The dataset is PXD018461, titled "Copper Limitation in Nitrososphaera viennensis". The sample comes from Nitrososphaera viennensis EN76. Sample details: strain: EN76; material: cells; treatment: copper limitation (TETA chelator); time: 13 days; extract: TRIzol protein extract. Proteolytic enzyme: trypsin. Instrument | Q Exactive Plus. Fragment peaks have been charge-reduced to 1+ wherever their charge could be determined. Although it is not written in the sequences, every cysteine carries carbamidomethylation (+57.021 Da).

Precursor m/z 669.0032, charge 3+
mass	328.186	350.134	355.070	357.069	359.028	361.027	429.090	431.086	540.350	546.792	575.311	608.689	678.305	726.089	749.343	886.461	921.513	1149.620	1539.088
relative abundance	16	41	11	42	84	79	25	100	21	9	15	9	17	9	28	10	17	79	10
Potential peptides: {"YADIVMYPMSFFPAKPK": "good"}
Chemical formula: C97H141N19O23S2
Precursor mass error: -0.6 ppm
Backbone bonds with an ion: 4 of 16
Source protein: Urease subunit alpha (ureC1, A0A060HK93)
Order not shown by the fragments: Y1-D3, I4-Y7, P8-M9, S10-F12, P13-K17
Peak assignments:
m/z 328.186: int. DIV
m/z 350.134: b3
m/z 540.350: y5
m/z 575.311: y10++
m/z 921.513: y8
m/z 1149.620: y10